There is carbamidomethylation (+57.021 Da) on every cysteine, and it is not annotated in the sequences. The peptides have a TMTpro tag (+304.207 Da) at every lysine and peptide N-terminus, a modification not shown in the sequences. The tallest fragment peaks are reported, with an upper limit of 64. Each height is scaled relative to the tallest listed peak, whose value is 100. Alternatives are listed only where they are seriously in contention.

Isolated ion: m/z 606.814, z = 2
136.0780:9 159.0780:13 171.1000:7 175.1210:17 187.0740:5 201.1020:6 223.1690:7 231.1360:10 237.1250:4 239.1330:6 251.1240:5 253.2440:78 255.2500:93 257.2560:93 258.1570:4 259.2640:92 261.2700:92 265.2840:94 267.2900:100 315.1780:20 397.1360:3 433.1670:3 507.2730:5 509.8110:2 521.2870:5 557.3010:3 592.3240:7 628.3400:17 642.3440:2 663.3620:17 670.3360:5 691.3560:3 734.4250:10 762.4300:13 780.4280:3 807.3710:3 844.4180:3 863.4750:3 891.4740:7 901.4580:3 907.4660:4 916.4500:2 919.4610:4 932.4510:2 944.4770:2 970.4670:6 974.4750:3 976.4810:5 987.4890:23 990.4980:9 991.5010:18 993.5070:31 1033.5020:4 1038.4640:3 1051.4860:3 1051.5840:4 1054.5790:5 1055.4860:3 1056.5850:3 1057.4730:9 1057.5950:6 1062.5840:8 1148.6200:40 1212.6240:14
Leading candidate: TDAAVEM[Oxidation]R [0.90]
Formula: C43[13C]7H86N12[15N]2O18S
Calculated mass: 1211.6141 Da
Matched intensity: 10%
Bonds covered: 7 of 7
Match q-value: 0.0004
Observed mass: 1211.613 Da
Residues the ladder does not order: none
Annotated peaks:
136.0780 9 none
159.0780 13 none
171.1000 7 none
175.1210 17 y1
187.0740 5 none
201.1020 6 none
223.1690 7 none
231.1360 10 none
237.1250 4 none
239.1330 6 none
251.1240 5 none
253.2440 78 none
255.2500 93 none
257.2560 93 none
258.1570 4 y2-CH4SO
259.2640 92 none
261.2700 92 none
265.2840 94 none
267.2900 100 none
315.1780 20 none
397.1360 3 none
433.1670 3 none
507.2730 5 none
509.8110 2 none
521.2870 5 b2
557.3010 3 y5-CH4SO
592.3240 7 b3
628.3400 17 y6-CH4SO
642.3440 2 none
663.3620 17 b4
670.3360 5 none
691.3560 3 none
734.4250 10 none
762.4300 13 b5
780.4280 3 none
807.3710 3 y7
844.4180 3 none
863.4750 3 a6
891.4740 7 b6
901.4580 3 none
907.4660 4 none
916.4500 2 none
919.4610 4 none
932.4510 2 none
944.4770 2 none
970.4670 6 none
974.4750 3 none
976.4810 5 none
987.4890 23 none
990.4980 9 none
991.5010 18 none
993.5070 31 none
1033.5020 4 none
1038.4640 3 none
1051.4860 3 none
1051.5840 4 none
1054.5790 5 none
1055.4860 3 none
1056.5850 3 none
1057.4730 9 none
1057.5950 6 none
1062.5840 8 none
1148.6200 40 none
1212.6240 14 precursor

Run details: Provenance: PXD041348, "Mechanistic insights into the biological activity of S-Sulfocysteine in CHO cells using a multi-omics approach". The sample was prepared from Cricetulus griseus. Recorded for this sample: run type: fraction series; strain: CHO-K1 GS; material: cells; extract: tryptic peptides, high pH reversed-phase fraction; fraction: fraction 1. Digestion protease: trypsin. Acquisition was done on timsTOF Pro.